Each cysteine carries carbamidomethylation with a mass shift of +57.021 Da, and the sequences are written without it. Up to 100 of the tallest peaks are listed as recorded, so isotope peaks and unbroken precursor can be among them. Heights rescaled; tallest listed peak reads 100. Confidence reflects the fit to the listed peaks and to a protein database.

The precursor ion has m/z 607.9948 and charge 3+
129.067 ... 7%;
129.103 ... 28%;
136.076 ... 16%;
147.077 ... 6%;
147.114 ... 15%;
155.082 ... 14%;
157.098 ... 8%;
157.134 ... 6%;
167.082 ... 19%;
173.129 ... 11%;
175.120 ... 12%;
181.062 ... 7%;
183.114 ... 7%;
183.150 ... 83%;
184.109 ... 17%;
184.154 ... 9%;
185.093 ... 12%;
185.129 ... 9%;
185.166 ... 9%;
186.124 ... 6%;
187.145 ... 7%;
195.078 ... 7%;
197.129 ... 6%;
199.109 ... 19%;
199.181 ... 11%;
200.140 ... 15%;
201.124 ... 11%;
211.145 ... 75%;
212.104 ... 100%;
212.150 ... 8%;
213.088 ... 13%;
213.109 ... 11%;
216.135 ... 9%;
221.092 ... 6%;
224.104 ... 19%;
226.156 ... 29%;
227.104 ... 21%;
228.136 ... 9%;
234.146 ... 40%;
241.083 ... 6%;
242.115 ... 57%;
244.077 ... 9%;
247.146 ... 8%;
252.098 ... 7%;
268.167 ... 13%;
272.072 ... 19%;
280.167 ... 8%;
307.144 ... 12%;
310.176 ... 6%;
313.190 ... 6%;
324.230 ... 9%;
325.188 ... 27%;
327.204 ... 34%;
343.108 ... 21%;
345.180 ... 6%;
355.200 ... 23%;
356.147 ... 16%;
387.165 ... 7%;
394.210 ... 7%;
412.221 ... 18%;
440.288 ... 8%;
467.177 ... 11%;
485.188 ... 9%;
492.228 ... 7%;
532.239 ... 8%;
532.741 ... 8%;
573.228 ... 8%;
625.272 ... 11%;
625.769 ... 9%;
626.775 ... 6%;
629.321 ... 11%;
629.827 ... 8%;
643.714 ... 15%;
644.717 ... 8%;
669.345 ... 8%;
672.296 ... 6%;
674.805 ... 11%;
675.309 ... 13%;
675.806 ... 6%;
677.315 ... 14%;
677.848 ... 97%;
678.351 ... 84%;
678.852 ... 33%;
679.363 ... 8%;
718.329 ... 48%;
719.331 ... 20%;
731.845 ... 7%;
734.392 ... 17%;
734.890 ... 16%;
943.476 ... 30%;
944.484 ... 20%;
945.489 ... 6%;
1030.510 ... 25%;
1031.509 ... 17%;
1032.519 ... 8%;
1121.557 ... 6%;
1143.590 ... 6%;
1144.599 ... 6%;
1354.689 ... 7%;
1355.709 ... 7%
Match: SGPLIPNISPKPEEESK
Confidence in the match: 99%
Modified residues: none
Mass error: +5.8 ppm
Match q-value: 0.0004
Protein's organism: Mytilus galloprovincialis
Observed mass: 1820.963 Da
Order taken from the database: S1-P3, P10-K11, P12-E13
Explained peaks: 677.85 = y(12)(2+), 678.35 = y(12)(2+)+i, 242.12 = b(3), 718.33 = y(6), 234.15 = y(2), 327.20 = a(4), 678.85 = y(12)(2+)+2i, 943.48 = y(8), 129.10 = y(1)-H2O, 325.19 = internal IPN, 1030.51 = y(9), 355.20 = b(4), 944.48 = y(8)+i, 719.33 = y(6)+i, 224.10 = b(3)-H2O, 412.22 = internal PNIS, 1031.51 = y(9)+i, 734.39 = y(13)(2+), 356.15 = internal PEE, 734.89 = y(13)(2+)+i, 147.11 = y(1), 268.17 = internal GPL, 629.32 = y(11)(2+), 324.23 = internal PLI, 216.14 = y(2)-H2O, 485.19 = internal PEEE, 1032.52 = y(9)+2i, 629.83 = y(11)(2+)+i, 492.23 = y(4), 1354.69 = y(12), 345.18 = y(3)-H2O, 1144.60 = y(10)+i, 1143.59 = y(10), 945.49 = y(8)+2i, 313.19 = internal SPK

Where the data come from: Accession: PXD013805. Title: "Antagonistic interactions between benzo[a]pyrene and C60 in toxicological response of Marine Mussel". Species: Mytilus galloprovincialis. Sample conditions: material: digestive gland. Peptides were produced with trypsin as the protease. Instrument: LTQ Orbitrap Velos.